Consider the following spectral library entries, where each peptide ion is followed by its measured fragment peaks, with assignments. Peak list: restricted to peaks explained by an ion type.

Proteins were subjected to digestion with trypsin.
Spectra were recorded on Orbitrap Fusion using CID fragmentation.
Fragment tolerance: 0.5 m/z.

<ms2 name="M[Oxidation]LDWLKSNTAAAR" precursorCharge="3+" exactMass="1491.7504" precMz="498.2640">
<mzs>233.19 261.01 317.25 376.27 388.23 559.60 562.29 616.83 673.50 675.33</mzs>
<intensities>37 17 22 13 26 50 22 100 24 22</intensities>
<annotation>"a2" "b2" "y3" "b3" "y4" "y10^2+" "b4" "y11^2+" "y12^2+" "b5"</annotation>
</ms2>
Conf.: almost certain, 99%

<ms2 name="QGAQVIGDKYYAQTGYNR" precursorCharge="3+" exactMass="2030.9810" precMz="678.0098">
<mzs>509.23 510.18 597.34 610.30 611.45 718.55 738.42 739.43 775.15 791.12 809.34 810.47 824.44 888.68 972.48 973.42</mzs>
<intensities>68 26 35 87 42 89 41 24 100 25 72 27 26 39 41 28</intensities>
<annotation>"y4" "y4 13C" "b6" "y5" "y5 13C" "y12^2+" "y6" "y6 13C" "y13^2+" "b15^2+" "y7" "y7 13C" "y14^2+" "y15^2+" "y8" "y8 13C"</annotation>
</ms2>
Conf.: almost certain, 99%